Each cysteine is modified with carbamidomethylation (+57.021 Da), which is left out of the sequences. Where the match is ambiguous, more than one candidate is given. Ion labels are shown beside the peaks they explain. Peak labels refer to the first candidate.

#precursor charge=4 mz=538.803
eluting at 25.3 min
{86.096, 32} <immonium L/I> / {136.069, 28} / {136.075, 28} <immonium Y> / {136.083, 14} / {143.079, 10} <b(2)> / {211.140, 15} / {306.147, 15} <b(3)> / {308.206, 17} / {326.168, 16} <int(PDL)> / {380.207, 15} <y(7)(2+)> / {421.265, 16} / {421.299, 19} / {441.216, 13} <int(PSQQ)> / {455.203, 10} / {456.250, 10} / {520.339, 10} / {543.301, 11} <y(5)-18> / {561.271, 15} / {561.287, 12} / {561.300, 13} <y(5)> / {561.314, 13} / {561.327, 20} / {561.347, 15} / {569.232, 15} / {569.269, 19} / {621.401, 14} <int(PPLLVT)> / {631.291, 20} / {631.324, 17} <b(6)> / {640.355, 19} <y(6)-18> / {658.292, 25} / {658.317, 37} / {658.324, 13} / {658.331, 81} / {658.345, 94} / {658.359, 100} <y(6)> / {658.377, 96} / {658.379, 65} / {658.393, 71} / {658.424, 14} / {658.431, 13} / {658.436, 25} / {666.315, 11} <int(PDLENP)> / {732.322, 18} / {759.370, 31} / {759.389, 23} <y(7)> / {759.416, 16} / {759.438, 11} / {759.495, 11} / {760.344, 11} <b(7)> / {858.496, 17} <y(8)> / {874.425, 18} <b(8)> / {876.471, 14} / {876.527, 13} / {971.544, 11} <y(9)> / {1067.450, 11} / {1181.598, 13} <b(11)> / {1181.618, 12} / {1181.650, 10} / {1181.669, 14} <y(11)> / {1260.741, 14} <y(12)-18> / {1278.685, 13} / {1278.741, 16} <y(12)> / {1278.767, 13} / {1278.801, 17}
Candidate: AAYPDLENPPLLVTPSQQAK, probability 99%
Modifications: none
Formula: C97H154N24O31
Share of listed intensity explained: 31%
Backbone bonds with an ion: 11 of 19

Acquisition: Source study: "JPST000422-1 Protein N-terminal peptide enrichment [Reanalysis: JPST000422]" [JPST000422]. The sample: run type: fraction series; organism: Homo sapiens; strain: HEK293T; material: cells; extract: TrypN digest, SCX salt gradient fractionation; fraction: SCX fraction 16. The enzyme used for digestion was trypsin. Tandem mass spectra were obtained on Orbitrap Fusion Lumos.